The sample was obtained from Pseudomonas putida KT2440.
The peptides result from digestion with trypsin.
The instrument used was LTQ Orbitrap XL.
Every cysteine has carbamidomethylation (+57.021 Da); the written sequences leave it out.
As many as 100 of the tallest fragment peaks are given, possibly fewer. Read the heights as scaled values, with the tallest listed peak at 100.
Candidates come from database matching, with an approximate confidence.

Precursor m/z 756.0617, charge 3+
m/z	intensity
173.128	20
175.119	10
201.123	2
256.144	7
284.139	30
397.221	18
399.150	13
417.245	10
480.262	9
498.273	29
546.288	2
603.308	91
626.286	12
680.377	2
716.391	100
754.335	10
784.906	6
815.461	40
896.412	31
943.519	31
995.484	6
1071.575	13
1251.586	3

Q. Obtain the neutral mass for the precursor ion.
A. Mass (neutral) 2265.163 Da, computed as (m/z − 1.00728) × 3.

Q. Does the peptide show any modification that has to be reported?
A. No.

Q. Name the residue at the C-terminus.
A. Arginine, written R.

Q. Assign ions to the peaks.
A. 175.119 y(1), 417.245 y(3), 546.288 y(4), 603.308 y(5), 716.391 y(6), 815.461 y(7), 943.519 y(8), 1071.575 y(9), 784.906 y(14)^2, 201.123 b(2), 680.377 b(6)-H2O, 173.128 a(2), 256.144 PW-CO internal, 284.139 PW internal, 397.221 PWL internal, 399.150 PEGD internal, 498.273 PWLT internal

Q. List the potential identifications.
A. TVPWLTPEGDVQQVIGEIER
Confidence: 99%
Close rivals: none

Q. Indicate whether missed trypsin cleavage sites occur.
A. Missed cleavages: none.